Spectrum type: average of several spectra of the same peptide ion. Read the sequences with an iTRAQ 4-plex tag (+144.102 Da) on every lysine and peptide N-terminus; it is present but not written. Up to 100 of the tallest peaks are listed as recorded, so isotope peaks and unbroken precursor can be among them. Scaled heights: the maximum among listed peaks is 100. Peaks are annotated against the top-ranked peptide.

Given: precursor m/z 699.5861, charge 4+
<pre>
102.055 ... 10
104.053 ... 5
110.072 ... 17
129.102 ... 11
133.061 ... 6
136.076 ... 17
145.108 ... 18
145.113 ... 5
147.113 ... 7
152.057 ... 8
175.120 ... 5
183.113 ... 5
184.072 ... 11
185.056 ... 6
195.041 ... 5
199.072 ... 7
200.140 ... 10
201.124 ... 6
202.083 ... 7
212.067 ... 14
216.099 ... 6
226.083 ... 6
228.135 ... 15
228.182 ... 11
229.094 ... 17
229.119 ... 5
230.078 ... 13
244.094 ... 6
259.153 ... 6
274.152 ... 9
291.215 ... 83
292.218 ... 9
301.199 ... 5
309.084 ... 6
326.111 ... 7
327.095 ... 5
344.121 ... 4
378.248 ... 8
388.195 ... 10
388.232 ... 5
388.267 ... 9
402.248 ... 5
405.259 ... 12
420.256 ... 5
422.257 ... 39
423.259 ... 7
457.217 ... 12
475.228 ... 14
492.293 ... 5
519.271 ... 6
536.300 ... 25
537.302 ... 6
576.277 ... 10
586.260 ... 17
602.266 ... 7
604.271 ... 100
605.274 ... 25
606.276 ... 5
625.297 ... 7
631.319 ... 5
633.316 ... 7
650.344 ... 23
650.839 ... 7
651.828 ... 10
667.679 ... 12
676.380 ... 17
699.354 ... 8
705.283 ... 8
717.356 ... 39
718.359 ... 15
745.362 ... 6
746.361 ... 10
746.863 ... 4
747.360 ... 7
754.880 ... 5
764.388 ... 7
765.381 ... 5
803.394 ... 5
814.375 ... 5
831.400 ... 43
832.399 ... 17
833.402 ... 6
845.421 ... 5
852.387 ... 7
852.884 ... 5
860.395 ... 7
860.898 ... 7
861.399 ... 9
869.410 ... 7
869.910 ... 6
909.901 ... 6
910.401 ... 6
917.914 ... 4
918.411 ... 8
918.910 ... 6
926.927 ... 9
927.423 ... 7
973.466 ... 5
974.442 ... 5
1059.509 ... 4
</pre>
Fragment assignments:
b4 604.271
y1 291.215
b6 831.400
y2 422.257
b5 717.356
y3 536.300
b4 M+1 605.274
y4 650.344
intact tag 145.108
b6 M+1 832.399
int(NN) 229.094
b4-18 586.260
int(IN) 228.135
b5 M+1 718.359
b3 475.228
int(DN) 230.078
b3-18 457.217
int(NS-18) 184.072
a4 576.277
int(IN-28) 200.140
imm. E 102.055
b2 388.195
y6-17 861.399
y1 M+1 292.218
b1 274.152
y13-17(2+) M+1 918.411
y4-17 633.316
y5 764.388
y2 M+1 423.259
int(NS) 202.083
y13-17(2+) M+2 918.910
y3 M+1 537.302
b6 M+2 833.402
int(LD-28) 201.124
y3-17 519.271
int(EN-18) 226.083
int(EN) 244.094
int(EN-28) 216.099
int(KE) 402.248
y5 M+1 765.381
int(NDKE) 631.319
imm. M 104.053
b4 M+2 606.276
int(LD) 229.119
b12(2+) 845.421
b6-17 814.375
a6 803.394
int(DK) 388.232
y13-17(2+) 917.914
b8 1059.509
Candidate peptides:
1. ENSEINLDNDKENNNNNNMK (prob. 0.99)
Intensity explained: 66% | Bond coverage: 13 of 19

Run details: Sample from Plasmodium falciparum. Precursor fragmentation: HCD.